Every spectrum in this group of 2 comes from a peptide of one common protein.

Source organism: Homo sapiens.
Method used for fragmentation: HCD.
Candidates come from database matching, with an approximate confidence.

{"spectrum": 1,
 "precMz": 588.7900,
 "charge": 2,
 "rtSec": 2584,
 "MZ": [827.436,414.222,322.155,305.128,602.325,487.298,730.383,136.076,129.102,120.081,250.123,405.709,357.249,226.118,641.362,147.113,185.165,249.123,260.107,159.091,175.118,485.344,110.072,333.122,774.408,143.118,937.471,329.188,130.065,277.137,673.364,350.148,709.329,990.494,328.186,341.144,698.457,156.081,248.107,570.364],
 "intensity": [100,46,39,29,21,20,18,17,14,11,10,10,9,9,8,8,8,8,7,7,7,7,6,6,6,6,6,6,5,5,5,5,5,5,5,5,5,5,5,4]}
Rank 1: WYPQDLQAR - 99%
Identified fragments:
136.076	Imm-Y
159.091	Imm-W
175.118	y1
226.118	int PQ
322.155	a2
341.144	int PQD
350.148	b2
405.709	y7-NH3++
414.222	y7++
487.298	y4
602.325	y5
730.383	y6
827.436	y7
990.494	y8

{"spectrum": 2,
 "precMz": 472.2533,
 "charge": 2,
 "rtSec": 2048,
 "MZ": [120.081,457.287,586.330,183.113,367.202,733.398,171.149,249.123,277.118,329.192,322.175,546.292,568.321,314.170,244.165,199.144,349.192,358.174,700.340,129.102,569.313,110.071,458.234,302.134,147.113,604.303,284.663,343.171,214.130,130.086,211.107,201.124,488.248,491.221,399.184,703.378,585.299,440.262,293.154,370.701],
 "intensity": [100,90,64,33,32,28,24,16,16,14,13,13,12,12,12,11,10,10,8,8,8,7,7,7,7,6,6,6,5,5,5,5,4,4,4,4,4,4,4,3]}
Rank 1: (-17.03)-QVFEGRPK - 99%
Identified fragments:
120.081	Imm-F
129.102	y1-H2O
130.086	y1-NH3
147.113	y1
183.113	a2
211.107	b2
214.130	int GR
244.165	y2
249.123	int FE-CO
277.118	int FE
284.663	y5-H2O++
343.171	int EGR
358.174	b3
367.202	y6++
440.262	y4-NH3
457.287	y4
568.321	y5-H2O
586.330	y5
700.340	b6
733.398	y6

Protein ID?
Glutathione S-transferase theta-1 (GSTT1, P30711).

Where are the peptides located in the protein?
WYPQDLQAR (84-92), QVFEGRPK (183-190).

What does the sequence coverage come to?
They cover 7% of the protein, 17 of its 240 residues.